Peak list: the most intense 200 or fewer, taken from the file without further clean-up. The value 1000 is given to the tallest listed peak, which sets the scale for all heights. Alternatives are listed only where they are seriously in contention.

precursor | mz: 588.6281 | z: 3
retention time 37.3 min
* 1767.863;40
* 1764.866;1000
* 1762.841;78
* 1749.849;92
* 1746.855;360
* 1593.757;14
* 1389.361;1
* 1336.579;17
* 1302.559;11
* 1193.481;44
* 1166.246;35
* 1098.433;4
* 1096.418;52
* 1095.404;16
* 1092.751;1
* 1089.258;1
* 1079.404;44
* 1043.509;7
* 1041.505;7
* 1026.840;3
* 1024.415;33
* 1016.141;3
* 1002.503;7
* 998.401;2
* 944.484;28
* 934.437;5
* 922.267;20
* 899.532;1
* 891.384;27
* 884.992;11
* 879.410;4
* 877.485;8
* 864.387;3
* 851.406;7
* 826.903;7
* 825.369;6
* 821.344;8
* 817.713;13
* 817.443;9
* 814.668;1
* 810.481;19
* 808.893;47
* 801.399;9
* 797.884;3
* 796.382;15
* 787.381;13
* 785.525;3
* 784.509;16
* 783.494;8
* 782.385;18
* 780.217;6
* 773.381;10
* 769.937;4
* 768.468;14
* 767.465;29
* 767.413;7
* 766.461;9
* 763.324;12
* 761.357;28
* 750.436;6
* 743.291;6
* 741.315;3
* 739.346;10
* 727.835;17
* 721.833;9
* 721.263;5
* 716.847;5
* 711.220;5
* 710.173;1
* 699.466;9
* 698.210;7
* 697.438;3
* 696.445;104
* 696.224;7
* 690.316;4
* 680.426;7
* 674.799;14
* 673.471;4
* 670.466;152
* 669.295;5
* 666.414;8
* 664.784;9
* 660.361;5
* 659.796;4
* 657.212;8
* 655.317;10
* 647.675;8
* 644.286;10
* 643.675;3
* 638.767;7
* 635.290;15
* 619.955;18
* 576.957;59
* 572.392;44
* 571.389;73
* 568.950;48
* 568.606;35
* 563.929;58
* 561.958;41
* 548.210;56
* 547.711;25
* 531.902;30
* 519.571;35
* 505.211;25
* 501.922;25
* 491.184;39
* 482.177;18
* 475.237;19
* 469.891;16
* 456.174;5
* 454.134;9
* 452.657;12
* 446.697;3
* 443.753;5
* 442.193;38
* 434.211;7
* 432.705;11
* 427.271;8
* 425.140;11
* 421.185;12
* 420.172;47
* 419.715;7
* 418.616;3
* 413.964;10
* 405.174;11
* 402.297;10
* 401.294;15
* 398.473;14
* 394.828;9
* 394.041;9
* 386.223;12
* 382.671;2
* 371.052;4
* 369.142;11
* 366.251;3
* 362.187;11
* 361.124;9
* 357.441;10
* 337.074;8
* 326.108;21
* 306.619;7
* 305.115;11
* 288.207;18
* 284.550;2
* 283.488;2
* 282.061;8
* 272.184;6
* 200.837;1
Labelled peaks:
y6 670.466
y5 571.389
b11 1193.481
y5 M+1 572.392
y7-NH3 767.465
b10++ 547.711
b9-NH3++ 482.177
y2 288.207
y7 784.509
y3 401.294
y7-NH3 M+1 768.468
b6++ 369.142
y8 899.532
Sequences that fit:
- ILDRGEAGDNVGLLLR, carrying an iron(III) ion in place of three protons (+52.911 Da) at an undetermined site (prob. 40%)
Observed mass: 1762.862 Da

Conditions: The sample was prepared from Flavobacterium johnsoniae. Digestion protease: trypsin. For these measurements the instrument was timsTOF Pro.